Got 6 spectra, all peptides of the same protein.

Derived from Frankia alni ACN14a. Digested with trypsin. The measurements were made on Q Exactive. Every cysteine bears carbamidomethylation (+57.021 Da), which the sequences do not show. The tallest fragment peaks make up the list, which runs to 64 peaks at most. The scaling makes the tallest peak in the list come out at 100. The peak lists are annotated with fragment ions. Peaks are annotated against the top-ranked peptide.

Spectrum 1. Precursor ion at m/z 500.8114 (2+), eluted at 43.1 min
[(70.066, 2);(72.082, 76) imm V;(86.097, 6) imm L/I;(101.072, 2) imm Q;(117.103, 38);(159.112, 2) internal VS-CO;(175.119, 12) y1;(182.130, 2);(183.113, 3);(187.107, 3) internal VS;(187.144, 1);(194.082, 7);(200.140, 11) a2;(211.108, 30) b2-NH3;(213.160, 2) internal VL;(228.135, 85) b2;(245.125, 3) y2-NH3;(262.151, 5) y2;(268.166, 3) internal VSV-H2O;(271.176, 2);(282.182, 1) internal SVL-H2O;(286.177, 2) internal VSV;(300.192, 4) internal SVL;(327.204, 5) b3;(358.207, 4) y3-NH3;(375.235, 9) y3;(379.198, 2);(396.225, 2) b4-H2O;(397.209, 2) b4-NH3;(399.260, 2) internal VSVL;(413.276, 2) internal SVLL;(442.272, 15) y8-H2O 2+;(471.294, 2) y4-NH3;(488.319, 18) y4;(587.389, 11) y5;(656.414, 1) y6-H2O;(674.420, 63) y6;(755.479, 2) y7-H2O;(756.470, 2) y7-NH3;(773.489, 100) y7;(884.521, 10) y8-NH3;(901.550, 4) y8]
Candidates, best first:
* VQVSVLLSR (confident)

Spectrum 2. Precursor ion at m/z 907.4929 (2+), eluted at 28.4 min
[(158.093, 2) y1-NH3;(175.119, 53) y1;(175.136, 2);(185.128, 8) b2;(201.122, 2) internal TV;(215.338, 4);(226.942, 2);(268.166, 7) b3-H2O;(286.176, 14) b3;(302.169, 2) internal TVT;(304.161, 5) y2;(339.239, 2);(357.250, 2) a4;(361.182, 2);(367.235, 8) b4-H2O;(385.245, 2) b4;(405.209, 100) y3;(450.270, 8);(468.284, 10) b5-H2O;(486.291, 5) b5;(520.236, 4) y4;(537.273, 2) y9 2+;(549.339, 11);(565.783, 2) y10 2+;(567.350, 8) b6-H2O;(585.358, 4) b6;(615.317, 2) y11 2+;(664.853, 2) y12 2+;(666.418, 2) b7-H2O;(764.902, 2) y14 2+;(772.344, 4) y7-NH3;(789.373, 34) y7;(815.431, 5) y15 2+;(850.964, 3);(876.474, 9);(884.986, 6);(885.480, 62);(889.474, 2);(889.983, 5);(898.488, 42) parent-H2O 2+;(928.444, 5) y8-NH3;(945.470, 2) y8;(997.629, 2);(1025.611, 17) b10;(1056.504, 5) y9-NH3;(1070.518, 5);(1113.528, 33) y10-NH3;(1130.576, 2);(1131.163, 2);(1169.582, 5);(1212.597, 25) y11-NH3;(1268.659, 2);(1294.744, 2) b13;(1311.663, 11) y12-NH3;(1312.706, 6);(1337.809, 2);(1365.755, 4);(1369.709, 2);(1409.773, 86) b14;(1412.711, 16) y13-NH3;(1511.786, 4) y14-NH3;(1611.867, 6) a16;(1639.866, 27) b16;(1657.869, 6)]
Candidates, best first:
* LATVTVVGQRPATDTER (confident)

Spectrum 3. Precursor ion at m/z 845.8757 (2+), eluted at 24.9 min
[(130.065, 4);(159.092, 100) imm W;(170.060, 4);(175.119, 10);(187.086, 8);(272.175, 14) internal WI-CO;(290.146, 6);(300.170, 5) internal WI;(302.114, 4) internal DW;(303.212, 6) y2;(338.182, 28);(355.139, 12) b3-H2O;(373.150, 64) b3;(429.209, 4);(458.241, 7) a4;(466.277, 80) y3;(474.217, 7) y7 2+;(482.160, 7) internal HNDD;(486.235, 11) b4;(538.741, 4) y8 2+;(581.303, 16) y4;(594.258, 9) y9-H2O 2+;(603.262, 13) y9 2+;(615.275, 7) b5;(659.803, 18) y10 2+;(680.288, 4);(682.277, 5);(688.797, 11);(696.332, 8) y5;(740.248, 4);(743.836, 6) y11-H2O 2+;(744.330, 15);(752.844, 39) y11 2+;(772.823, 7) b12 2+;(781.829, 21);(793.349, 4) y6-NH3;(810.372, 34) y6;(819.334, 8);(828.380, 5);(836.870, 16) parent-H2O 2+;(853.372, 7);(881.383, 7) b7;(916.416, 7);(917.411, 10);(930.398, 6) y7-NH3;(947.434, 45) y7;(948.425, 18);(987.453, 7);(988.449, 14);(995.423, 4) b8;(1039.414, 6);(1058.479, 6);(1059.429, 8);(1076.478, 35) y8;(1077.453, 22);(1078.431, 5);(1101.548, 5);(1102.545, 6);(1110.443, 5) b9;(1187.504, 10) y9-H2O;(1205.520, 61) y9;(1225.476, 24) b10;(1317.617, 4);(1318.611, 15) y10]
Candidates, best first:
* ADWIEEHNDDYRK (confident)

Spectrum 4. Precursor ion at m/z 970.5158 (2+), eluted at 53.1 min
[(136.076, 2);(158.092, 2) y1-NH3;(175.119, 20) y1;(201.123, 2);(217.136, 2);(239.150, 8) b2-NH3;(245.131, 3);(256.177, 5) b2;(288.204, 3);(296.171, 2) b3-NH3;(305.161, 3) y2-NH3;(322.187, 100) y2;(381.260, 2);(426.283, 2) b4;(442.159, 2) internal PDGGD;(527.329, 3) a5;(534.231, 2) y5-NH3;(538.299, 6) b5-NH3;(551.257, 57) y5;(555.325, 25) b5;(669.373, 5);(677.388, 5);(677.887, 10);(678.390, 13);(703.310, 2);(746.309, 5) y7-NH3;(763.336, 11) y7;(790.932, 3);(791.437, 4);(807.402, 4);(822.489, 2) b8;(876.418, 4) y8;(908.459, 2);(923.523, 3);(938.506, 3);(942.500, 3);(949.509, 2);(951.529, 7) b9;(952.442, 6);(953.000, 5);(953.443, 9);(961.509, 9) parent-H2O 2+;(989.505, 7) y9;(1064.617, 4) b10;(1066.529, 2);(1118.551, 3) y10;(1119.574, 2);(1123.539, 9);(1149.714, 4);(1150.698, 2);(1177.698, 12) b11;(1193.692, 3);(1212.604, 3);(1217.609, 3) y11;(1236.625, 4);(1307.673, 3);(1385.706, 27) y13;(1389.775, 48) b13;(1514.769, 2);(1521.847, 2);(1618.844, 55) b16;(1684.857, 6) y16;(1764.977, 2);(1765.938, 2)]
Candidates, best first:
* VRGLEPAVELLPDGGDFR (confident)

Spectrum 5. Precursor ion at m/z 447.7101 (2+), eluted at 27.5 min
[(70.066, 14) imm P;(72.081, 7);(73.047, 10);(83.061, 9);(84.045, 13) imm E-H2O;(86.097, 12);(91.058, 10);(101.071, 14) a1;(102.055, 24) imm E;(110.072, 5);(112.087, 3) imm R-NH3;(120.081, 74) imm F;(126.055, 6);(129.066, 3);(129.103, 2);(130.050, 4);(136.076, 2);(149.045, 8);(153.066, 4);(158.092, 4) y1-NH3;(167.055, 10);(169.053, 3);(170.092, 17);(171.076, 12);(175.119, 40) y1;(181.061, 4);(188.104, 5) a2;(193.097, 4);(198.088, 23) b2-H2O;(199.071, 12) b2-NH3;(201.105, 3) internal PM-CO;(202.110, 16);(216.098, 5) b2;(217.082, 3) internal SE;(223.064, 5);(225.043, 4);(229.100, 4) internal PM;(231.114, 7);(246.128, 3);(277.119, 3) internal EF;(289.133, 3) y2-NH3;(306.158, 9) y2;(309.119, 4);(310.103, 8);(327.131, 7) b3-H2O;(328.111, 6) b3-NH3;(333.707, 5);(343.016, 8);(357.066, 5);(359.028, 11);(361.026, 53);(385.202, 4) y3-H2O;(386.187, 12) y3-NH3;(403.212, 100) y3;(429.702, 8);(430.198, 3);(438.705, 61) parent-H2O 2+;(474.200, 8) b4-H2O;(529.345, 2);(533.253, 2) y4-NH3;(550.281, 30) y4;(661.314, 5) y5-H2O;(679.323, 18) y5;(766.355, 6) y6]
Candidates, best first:
* QSEFPMR (confident)

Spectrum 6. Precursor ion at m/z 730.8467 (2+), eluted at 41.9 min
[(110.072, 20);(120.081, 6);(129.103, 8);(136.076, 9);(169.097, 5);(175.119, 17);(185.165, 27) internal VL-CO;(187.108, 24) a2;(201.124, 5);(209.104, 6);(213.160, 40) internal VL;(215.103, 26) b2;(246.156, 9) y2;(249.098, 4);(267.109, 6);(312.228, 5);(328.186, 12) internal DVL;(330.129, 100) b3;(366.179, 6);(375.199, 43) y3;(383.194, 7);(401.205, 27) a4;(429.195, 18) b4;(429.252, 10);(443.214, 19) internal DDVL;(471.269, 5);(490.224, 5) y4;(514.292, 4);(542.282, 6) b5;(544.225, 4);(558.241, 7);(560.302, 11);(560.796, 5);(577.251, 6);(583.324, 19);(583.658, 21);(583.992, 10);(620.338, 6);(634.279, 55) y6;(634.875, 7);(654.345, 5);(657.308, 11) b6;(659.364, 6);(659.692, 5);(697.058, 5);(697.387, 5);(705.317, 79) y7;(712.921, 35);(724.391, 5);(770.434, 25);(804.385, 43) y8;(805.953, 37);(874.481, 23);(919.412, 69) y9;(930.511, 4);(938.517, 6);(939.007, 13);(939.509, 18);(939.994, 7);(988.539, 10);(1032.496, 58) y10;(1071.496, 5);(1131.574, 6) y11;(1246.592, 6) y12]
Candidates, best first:
* VDDVLDVAGSDERA (confident)

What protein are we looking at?
Nitroreductase domain-containing protein (FRAAL1586, Q0RQD4).

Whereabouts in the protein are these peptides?
VRGLEPAVELLPDGGDFR (63-80), LATVTVVGQRPATDTER (84-100), VQVSVLLSR (150-158), ADWIEEHNDDYRK (159-171), QSEFPMR (199-205), VDDVLDVAGSDERA (311-324).

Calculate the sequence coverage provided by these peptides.
78 of 324 residues; coverage 24%.